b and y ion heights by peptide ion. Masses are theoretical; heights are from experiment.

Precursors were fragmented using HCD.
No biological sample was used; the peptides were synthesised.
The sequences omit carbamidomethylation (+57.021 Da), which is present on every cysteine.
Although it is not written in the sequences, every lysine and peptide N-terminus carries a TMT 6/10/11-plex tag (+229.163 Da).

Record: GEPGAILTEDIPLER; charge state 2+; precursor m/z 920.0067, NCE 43
175.119[49%] <y1> | 287.192[31%] <b1> | 304.162[6%] <y2> | 416.234[68%] <b2> | 417.246[7%] <y3>
513.287[5%] <b3> | 514.298[38%] <y4> | 570.308[12%] <b4> | 627.382[100%] <y5> | 641.346[37%] <b5>
742.409[8%] <y6> | 754.430[25%] <b6> | 867.514[9%] <b7> | 871.452[2%] <y7> | 968.561[2%] <b8>
972.500[4%] <y8> | 1085.584[5%] <y9> | 1097.604[2%] <b9> | 1198.668[3%] <y10> | 1212.631[19%] <b10>
1269.705[1%] <y11> | 1325.715[2%] <b11> | 1326.726[3%] <y12> | 1423.779[13%] <y13>

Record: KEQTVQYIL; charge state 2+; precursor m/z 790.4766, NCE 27
245.186[3%] <y2> | 473.292[3%] <b4^2> | 522.826[10%] <b5^2> | 536.308[2%] <y4> | 586.856[54%] <b6^2>
668.387[100%] <b7^2> | 724.929[90%] <b8^2> | 945.577[1%] <b4> | 1044.645[3%] <b5> | 1172.704[3%] <b6>
1335.767[1%] <b7>

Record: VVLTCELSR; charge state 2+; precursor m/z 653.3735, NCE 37
175.119[77%] <y1> | 262.151[13%] <y2> | 329.239[100%] <b1> | 375.235[40%] <y3> | 428.307[75%] <b2>
504.278[7%] <y4> | 541.391[53%] <b3> | 642.439[42%] <b4> | 664.308[12%] <y5> | 765.356[25%] <y6>
802.469[28%] <b5> | 878.440[40%] <y7> | 931.512[60%] <b6> | 977.508[77%] <y8> | 1044.596[13%] <b7>